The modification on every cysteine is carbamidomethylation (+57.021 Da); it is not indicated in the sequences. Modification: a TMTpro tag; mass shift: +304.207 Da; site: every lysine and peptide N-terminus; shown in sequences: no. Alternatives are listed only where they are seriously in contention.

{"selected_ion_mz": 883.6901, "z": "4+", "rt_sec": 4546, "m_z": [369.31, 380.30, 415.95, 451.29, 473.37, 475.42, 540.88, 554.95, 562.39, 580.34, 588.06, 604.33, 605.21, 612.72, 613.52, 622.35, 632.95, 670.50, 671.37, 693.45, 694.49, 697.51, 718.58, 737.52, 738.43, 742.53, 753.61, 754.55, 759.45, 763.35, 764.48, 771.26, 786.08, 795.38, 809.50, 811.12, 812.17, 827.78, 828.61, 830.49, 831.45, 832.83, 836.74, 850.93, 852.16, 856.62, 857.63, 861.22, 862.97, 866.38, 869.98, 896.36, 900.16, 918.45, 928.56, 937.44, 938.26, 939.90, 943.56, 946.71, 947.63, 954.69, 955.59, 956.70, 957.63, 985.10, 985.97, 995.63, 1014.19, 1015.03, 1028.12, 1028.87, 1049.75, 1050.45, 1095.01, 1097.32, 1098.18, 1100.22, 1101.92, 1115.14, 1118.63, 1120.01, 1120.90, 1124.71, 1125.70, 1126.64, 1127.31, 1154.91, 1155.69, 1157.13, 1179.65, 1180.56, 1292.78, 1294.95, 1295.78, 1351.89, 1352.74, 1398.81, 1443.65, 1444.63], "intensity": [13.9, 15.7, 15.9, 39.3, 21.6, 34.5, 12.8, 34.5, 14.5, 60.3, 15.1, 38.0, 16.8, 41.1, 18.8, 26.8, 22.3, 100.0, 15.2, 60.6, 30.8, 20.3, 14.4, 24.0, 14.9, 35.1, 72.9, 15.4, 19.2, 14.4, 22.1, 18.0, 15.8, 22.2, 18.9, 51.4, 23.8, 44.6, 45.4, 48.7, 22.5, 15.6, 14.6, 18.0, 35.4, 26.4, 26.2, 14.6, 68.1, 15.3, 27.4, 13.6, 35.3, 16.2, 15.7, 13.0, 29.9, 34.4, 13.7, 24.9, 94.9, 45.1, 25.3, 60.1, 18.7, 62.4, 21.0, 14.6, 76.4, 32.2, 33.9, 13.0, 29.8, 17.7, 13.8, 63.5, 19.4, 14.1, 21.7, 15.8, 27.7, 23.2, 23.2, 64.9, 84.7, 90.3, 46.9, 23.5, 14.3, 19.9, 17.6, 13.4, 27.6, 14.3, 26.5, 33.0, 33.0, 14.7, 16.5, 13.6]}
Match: KPDCDDWESGLN(+0.98)AMECALHLEK, near certain, 98%
Modified residues: deamidation on N12; Theoretical neutral mass: 3530.7302 Da; Share of listed intensity explained: 38%; Cleavages seen: 16 of 21; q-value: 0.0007; Source protein: Ferritin heavy chain (FTH1, P02794); Residues: 88-109; Protein's organism: Homo sapiens; Neutral mass: 3530.731 Da
Marked peaks: 369.31: b1++; 415.95: y4++; 451.29: y1+; 475.42: b3++; 580.34: y2+; 588.06: y7++; 612.72: b5++; 670.50: b6++; 693.45: y3+; 694.49: y3+ iso1; 737.52: b1+; 738.43: b1+ iso1; 753.61: y10++; 763.35: b7++; 811.12: y11++; 830.49: y4+; 831.45: y4+ iso1; 900.16: b10++ or y20+++; 939.90: y14++; 943.56: y5+; 956.70: b11++; 985.10: b20+++; 1014.19: b12++; 1028.12: b21+++; 1049.75: b13++; 1097.32: y16++; 1115.14: b14++; 1179.65: b15++; 1351.89: b18++

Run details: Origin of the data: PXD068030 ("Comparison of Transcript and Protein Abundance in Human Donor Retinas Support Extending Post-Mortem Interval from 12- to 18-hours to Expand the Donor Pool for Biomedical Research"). Taxon: Homo sapiens. Enzyme: trypsin. Recorded with CID fragmentation (instrument: Orbitrap Eclipse). Fragments were measured at unit resolution, so match them within 0.5 m/z.